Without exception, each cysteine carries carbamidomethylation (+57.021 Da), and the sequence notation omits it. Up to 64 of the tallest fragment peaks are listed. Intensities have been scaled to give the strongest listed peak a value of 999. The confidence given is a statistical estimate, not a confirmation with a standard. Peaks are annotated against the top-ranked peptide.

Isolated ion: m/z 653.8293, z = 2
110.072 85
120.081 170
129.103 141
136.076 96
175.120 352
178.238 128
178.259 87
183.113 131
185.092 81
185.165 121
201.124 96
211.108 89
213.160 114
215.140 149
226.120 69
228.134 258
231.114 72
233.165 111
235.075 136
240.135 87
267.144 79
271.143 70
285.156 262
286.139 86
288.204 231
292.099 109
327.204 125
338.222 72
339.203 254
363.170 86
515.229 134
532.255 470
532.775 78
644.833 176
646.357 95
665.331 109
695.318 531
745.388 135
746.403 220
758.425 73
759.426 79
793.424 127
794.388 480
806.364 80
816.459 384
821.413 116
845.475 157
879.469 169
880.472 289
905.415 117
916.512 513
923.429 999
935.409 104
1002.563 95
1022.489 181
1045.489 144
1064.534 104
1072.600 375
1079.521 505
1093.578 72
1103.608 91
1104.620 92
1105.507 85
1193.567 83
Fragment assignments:
* 175.120 = y1
* 532.255 = y4
* 695.318 = y5
* 794.388 = y6
* 923.429 = y7
* 1022.489 = y8
* 1079.521 = y9
* 1193.567 = y10
* 228.134 = b2
* 285.156 = b3
* 515.229 = y4-NH3
* 905.415 = y7-H2O
* 211.108 = b2-NH3
* 267.144 = b3-H2O
* 286.139 = internal-GVE
* 136.076 = Imm-Y
Assignment: LNGVEVYPMER
Probability: 99%
Molecular formula: C57H91N15O18S
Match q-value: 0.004
Neutral mass: 1305.644 Da
Order not fixed by the main ion series: P8-E10
Probably mixed in: SM[+15.9949]GVAVEELVTR [z=2] - b2 235.075, b3 292.099, y6 746.403, y7 845.475, y8 916.512, y10 1072.600

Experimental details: The sample under study is from Moorella thermoacetica ATCC 39073. Sample details: strain: ATCC 39073. Peptides were produced with trypsin as the protease. MS/MS on Orbitrap Fusion Lumos, fragmentation by HCD.